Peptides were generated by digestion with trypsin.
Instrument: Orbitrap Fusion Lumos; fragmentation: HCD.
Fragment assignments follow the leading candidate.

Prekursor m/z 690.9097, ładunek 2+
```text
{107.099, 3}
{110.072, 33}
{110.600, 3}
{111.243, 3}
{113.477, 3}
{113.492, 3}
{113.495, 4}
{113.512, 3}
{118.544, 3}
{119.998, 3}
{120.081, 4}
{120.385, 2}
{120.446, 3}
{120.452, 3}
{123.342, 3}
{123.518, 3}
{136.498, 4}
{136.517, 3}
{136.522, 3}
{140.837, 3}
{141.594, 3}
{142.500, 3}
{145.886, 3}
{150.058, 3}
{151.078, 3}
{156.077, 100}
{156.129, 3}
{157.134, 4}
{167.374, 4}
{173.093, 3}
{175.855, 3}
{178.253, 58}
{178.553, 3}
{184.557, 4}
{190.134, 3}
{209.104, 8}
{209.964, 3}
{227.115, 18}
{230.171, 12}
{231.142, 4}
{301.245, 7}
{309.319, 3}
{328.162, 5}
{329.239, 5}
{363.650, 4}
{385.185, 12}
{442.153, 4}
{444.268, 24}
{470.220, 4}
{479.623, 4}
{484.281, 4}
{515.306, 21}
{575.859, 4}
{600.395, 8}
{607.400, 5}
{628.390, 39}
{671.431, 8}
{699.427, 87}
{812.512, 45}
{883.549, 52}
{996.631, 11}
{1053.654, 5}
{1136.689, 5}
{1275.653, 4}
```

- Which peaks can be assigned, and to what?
  110.072 [Imm-H] | 156.077 [y(1)] | 173.093 [int TA] | 209.104 [y(2)-H2O] | 227.115 [y(2)] | 230.171 [cleaved tag] | 301.245 [a(1)] | 328.162 [y(3)] | 329.239 [b(1)] | 385.185 [y(4)] | 444.268 [b(2)] | 515.306 [b(3)] | 600.395 [a(4)] | 628.390 [b(4)] | 671.431 [a(5)] | 699.427 [b(5)] | 812.512 [b(6)] | 883.549 [b(7)] | 996.631 [b(8)] | 1053.654 [b(9)] | 1136.689 [b(10)-H2O]

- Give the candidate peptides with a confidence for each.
  (+229.16)-VDALAIAIGTAH [99%]

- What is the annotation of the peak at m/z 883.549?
  At m/z 883.549: b(7), corresponding to the first 7 residues (VDALAIA), charge 1+.

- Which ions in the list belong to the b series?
  b1, b2, b3, b4, b5, b6, b7, b8 and b9.